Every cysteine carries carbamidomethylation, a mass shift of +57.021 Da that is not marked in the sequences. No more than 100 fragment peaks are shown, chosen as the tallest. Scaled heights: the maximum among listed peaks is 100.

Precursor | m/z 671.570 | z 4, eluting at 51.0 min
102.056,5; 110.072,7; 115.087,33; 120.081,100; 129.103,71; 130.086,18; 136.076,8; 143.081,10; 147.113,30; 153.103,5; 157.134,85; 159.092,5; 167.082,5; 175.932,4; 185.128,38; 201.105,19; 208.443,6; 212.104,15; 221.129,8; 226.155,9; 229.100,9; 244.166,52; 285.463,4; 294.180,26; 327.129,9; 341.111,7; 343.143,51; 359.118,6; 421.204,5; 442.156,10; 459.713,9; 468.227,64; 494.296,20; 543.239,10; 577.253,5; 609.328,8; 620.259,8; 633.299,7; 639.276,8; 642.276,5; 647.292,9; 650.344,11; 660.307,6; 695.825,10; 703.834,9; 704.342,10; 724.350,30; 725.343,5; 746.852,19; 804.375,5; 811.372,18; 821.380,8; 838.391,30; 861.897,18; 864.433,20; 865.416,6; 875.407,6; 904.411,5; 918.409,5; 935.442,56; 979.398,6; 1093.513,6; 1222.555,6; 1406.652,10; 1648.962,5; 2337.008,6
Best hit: ALENDPDCKHLIPMNPNDDSLFK [99%]
Elemental formula: C115H179N31O39S2 | Bonds covered: 11 of 22 | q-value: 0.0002 | Protein match: Plastin-1 (PLS1, Q14651) | Residues: 135-157 | Taxon: Homo sapiens
Explained peaks: {"102.056": "imm. E", "110.072": "imm. H", "120.081": "imm. F", "129.103": "y1-H2O", "130.086": "y1-NH3", "147.113": "y1", "157.134": "a2", "185.128": "b2", "201.105": "PM-CO internal", "212.104": "NP internal", "229.100": "PM internal", "294.180": "y2", "327.129": "NDP internal", "343.143": "PMN internal", "359.118": "END internal", "442.156": "NDPD internal", "459.713": "y8-NH3 2+", "468.227": "y8 2+", "494.296": "y4", "543.239": "b5", "609.328": "y5", "647.292": "b11 2+", "695.825": "y12 2+", "703.834": "b12 2+", "704.342": "b12 2+ iso1", "724.350": "y6", "838.391": "y7", "918.409": "y8-NH3", "935.442": "y8", "1406.652": "b12"}

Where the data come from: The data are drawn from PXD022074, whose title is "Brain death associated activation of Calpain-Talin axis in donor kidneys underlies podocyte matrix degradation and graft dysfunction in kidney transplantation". In terms of species, the sample is from Homo sapiens. Recorded for this sample: run type: fraction series; material: kidney cortex biopsy, pooled; fraction: gel slice 11. The peptides result from digestion with trypsin. Instrument of acquisition: Q Exactive HF.